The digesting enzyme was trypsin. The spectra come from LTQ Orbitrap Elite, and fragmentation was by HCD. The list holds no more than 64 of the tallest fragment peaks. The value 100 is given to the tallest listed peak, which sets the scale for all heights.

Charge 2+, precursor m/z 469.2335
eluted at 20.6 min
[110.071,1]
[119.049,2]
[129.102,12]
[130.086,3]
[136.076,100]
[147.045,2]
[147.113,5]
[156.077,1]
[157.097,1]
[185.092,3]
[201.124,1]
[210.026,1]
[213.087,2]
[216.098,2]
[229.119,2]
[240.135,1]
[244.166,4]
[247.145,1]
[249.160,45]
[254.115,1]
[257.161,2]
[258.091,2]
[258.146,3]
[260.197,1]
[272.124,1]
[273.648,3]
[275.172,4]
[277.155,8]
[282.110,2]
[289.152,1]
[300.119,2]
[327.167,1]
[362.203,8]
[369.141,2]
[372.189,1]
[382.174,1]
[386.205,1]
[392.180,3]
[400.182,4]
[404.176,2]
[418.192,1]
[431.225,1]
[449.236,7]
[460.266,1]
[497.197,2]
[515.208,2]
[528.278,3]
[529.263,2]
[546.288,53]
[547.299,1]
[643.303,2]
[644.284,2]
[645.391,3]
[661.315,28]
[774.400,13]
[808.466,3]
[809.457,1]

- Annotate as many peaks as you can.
  136.076 [Y immonium]; 546.288 [y5+]; 249.160 [a2+]; 661.315 [y6+]; 774.400 [y7+]; 129.102 [y1-H2O+]; 362.203 [y3+]; 277.155 [b2+]; 449.236 [y4+]; 147.113 [y1+]; 400.182 [internal-PSSQ]; 275.172 [y2+]; 185.092 [internal-PS]; 258.146 [y2-NH3+]; 392.180 [b3+]; 528.278 [y5-H2O+]; 130.086 [y1-NH3+]; 273.648 [y5++]; 643.303 [y6-H2O+]; 529.263 [y5-NH3+]; 300.119 [internal-DPS]; 213.087 [internal-DP]; 216.098 [internal-SQ]; 257.161 [y2-H2O+]; 229.119 [internal-LD]; 282.110 [internal-DPS-H2O]; 644.284 [y6-NH3+]; 431.225 [y4-H2O+]; 157.097 [internal-PS-CO]; 254.115 [internal-PSS-H2O]; 201.124 [internal-LD-CO]; 272.124 [internal-PSS]

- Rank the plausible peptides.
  {"YLDPSSQK": "99%"}

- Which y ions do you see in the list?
  y1, y2, y3, y4, y5, y6 and y7.